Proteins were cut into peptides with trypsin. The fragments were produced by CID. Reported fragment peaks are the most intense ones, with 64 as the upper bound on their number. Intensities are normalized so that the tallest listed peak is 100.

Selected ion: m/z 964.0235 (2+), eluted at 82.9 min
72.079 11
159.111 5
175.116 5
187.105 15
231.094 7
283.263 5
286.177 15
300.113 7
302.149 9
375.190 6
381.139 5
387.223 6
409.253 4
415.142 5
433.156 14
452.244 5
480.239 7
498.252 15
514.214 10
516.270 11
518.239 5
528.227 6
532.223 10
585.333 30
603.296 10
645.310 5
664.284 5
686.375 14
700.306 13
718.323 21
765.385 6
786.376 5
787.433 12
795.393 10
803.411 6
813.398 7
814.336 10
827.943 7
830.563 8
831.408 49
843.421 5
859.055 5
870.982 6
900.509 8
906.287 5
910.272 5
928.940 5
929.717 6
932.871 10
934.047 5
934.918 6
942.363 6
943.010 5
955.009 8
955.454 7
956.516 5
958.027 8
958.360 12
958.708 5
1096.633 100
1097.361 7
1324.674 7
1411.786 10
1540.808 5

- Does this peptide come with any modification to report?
  No reportable modification.

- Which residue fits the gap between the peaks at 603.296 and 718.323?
  Here the gap is 115.027, a match for aspartate (D) with its residue mass of 115.027.

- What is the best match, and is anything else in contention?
  SVVTESDIPVLTTPIEAR, confident, 99%

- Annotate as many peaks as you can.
  1096.633 = y10 | 831.408 = b8 | 585.333 = y5 | 718.323 = b7 | 286.177 = b3 | 498.252 = b5-H2O | 187.105 = b2 | 686.375 = y6 | 433.156 = int. TESD | 700.306 = b7-H2O | 787.433 = y7 | 72.079 = V immonium | 516.270 = b5 | 603.296 = b6 | 1411.786 = y13 | 900.509 = y8 | 955.009 = p-H2O^2 | 813.398 = b8-H2O | 1324.674 = b13-H2O | 803.411 = a8 | 870.982 = y16^2 | 387.223 = b4 | 175.116 = y1 | 1540.808 = y14 | 159.111 = a2

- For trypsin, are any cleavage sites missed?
  No missed sites.

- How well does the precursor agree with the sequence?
  That is an error of +0.8 ppm, since the calculated m/z is 964.0228.

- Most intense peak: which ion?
  m/z 1096.633 = y10; the last 10 residues (PVLTTPIEAR), charge 1+.

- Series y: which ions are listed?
  y1, y5, y6, y7, y8, y10, y13, y14 and y16.